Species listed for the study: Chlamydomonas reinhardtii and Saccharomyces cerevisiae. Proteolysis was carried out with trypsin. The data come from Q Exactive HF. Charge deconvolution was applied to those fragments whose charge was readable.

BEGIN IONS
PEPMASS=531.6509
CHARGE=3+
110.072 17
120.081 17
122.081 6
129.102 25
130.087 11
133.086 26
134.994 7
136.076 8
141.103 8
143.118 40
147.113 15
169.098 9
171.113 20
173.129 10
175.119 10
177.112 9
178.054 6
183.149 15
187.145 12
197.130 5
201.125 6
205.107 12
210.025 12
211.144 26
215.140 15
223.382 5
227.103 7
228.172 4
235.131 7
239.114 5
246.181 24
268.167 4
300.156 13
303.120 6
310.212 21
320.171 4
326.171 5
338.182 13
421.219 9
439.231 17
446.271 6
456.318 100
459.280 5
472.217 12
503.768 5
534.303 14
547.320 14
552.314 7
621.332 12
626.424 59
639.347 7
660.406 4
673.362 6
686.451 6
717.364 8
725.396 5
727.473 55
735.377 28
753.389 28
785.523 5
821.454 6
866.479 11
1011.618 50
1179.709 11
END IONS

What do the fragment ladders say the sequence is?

Precursor: m/z 531.6509; charge: 3+; neutral mass: 1591.931 Da.

y series from the C-terminal end, starting value H2O + H+ (19.018):
y1 147.113: +128.095 = K
y2 246.181: +99.068 = V
y4 456.318: +210.137 = a gap that fits L/I + P (order open)
y6 626.424: +170.106 = a gap that fits A + V, or G + L/I (order open)
y7 727.473: +101.049 = T
Subtract the last y ion from the whole peptide (MH+): 865.47 = a stretch of undetermined residues

b series from the N-terminal end, starting value H+ (1.007):
b2 201.125: +200.118 = a gap that fits L/I + S, or T + V (order open)
b3 338.182: +137.057 = H
b4 439.231: +101.049 = T
b5 552.314: +113.083 = L/I
b6 639.347: +87.033 = S
b7 753.389: +114.042 = N
b8 866.479: +113.090 = L/I

Together the steps give {200.118}HTLSNLT{170.106}{210.137}VK, with each open stretch written as its mass. L stands for leucine or isoleucine, which have the same mass.

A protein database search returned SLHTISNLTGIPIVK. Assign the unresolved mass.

200.118: SL, 200.116 by calculation
170.106: GI, 170.106 by calculation
210.137: PI, 210.137 by calculation
Its calculated mass is 1591.930 Da, and the precursor gives 1591.931.

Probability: 99%
Annotation: y4 at 456.32 | y6 at 626.42 | y7 at 727.47 | int. GI-28 at 143.12 | b7-18 at 735.38 | b7 at 753.39 | int. IP at 211.14 | y1-18 at 129.10 | y2 at 246.18 | int. PIV at 310.21 | int. GI at 171.11 | b4 at 439.23 | H immonium at 110.07 | int. IP-28 at 183.15 | y1 at 147.11 | int. TI at 215.14 | b5-18 at 534.30 | b3 at 338.18 | int. TI-28 at 187.15 | b6-18 at 621.33 | y1-17 at 130.09 | b8 at 866.48 | a2 at 173.13 | b4-18 at 421.22 | b5 at 552.31 | b6 at 639.35 | b2 at 201.13 | a7 at 725.40 | int. TI-18 at 197.13 | int. HT at 239.11 | b10-18^2+ at 503.77 | y2-18 at 228.17 | int. GIP at 268.17